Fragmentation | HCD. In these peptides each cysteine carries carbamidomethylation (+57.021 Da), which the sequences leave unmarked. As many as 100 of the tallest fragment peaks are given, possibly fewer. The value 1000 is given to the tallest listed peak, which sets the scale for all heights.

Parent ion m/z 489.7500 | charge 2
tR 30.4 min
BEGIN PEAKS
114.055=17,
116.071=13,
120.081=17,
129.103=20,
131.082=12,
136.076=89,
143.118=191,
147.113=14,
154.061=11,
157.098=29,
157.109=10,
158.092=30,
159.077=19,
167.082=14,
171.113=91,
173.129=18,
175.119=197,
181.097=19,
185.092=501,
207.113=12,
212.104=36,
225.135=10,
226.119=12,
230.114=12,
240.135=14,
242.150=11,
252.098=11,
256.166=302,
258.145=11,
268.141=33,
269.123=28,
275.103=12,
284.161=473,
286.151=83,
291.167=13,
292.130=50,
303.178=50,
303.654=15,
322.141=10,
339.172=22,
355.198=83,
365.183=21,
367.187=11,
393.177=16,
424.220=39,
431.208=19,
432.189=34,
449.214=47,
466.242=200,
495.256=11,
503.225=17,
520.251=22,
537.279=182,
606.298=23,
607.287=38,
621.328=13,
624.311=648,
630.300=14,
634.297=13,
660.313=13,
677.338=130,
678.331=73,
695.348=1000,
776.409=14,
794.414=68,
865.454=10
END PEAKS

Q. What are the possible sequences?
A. (ac)-AAVASAYQR [strong, 90%]

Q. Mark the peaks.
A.
  114.055 b1
  131.082 internal AS-CO
  136.076 imm. Y
  143.118 internal AV-CO
  157.098 a2
  157.109 y1-H2O
  158.092 y1-NH3
  159.077 internal AS
  167.082 b2-H2O
  171.113 internal AV
  175.119 y1
  185.092 b2
  212.104 internal ASA-H2O
  230.114 internal ASA
  240.135 internal VAS-H2O
  242.150 internal AVA
  256.166 a3
  258.145 internal VAS
  284.161 b3
  286.151 y2-NH3
  292.130 internal YQ
  303.178 y2
  303.654 y5-H2O++
  322.141 internal SAY
  339.172 y6-H2O++
  355.198 b4
  393.177 internal ASAY
  424.220 b5-H2O
  449.214 y3-NH3
  466.242 y3
  495.256 b6-H2O
  520.251 y4-NH3
  537.279 y4
  606.298 y5-H2O
  607.287 y5-NH3
  624.311 y5
  677.338 y6-H2O
  695.348 y6
  776.409 y7-H2O
  794.414 y7
  865.454 y8

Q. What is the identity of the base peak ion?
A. The ion y6 accounts for m/z 695.348: the last 6 residues (ASAYQR), charge 1+.

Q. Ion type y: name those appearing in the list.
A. y1, y2, y3, y4, y5, y6, y7 and y8.